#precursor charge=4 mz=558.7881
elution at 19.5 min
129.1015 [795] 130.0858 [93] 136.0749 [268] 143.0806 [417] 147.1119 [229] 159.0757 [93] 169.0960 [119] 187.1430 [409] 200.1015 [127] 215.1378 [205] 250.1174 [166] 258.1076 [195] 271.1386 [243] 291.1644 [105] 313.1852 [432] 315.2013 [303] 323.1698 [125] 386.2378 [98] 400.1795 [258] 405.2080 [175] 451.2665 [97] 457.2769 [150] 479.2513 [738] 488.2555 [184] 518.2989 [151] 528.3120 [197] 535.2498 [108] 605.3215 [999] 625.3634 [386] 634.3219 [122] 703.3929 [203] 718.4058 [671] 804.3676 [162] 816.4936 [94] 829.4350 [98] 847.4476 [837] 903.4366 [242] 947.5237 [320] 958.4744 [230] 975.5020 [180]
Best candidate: NYKEVTGSDYKPGPAPAAAPAK [90%]
Chemical formula: C100H154N26O32; Theoretical neutral mass: 2231.1222 Da; Explained intensity: 34%; Backbone bonds with an ion: 9 of 21; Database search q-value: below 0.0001; Protein match: glutamate--tRNA ligase (ears-1, Q23315); Order not fixed by the main ion series: N1-E4, T6-K11, P12-A15, P20-A21
Assignments:
147.1119,y1
315.2013,y3
386.2378,y4
457.2769,y5
528.3120,y6
625.3634,y7
313.1852,y7 2+
947.5237,y11
535.2498,b4
634.3219,b5
129.1015,y1-H2O
130.0858,y1-NH3
250.1174,a2
323.1698,internal PGPA
136.0749,immonium Y

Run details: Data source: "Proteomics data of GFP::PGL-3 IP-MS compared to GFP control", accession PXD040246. The sample comes from Caenorhabditis elegans. The sample: material: embryos; treatment: heat stress (26 °C); extract: GFP-Trap immunoprecipitation. The peptides result from digestion with trypsin. Fragmentation was carried out by HCD, with Orbitrap Exploris 480 as the instrument.